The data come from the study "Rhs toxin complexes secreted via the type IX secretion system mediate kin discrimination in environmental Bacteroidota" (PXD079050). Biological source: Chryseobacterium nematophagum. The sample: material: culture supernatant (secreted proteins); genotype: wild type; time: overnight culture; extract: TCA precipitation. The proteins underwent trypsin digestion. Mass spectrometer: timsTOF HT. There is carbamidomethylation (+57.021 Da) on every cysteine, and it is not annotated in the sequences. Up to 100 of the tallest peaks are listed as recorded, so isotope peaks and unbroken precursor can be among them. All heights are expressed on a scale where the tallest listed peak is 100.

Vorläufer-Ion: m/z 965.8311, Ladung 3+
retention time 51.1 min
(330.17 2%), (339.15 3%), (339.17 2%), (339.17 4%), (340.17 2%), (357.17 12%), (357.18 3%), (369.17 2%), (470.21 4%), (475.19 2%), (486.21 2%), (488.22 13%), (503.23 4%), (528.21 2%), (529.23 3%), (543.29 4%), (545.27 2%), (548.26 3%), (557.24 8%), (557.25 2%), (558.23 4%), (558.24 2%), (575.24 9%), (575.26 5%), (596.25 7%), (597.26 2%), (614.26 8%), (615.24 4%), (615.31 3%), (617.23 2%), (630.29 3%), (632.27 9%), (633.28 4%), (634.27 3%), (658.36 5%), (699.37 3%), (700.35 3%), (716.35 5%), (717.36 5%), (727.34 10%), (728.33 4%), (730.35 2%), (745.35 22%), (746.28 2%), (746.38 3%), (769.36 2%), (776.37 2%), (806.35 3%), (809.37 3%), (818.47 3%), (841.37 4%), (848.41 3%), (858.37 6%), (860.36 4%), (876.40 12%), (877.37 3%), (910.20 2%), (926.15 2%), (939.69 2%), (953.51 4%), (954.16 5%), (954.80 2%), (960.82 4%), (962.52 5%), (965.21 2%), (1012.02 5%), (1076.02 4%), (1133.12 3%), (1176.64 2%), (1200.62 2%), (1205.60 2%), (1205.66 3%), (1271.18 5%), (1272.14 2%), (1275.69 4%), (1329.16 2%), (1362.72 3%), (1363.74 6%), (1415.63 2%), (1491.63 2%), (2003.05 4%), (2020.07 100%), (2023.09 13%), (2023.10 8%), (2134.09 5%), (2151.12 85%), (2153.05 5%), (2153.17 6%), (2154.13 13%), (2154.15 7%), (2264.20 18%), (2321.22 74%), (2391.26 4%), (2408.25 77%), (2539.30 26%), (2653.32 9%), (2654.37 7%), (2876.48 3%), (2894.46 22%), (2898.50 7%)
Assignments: b3-H2O 339.17; b3 357.17; b4-H2O 470.21; b4 488.22; internal-PGNYI 545.27; b5-H2O 557.24; b5-NH3 558.23; b5-H2O iso1 558.24; b5 575.24; b6-H2O 614.26; b6-NH3 615.24; b6 632.27; b6 iso1 633.28; internal-PGNYII 658.36; a7 717.36; b7-H2O 727.34; b7-NH3 728.33; b7 745.35; y7 818.47; b8-H2O 858.37; b8 876.40; y17-NH3²⁺ 953.51; y10 1176.64; y11 1275.69; y12 1362.72; y18-NH3 2003.05; y18 2020.07; y19-NH3 2134.09; y19 2151.12; y20 2264.20; y21 2321.22; y22-NH3 2391.26; y22 2408.25; y23 2539.30; y24 2653.32
Peptide call: EINMSGIMPGNYIISVETQTQTVNKK (strong)
Modifications: none; Elemental formula: C124H207N33O42S2; Calculated mass: 2894.4518 Da; Explained intensity: 68%; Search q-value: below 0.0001; Source protein: T9SS C-terminal target domain-containing protein (D1632_17680, A0A3M7L6A9); Residues: 251-276; Organism: Chryseobacterium nematophagum; Observed mass: 2894.471 Da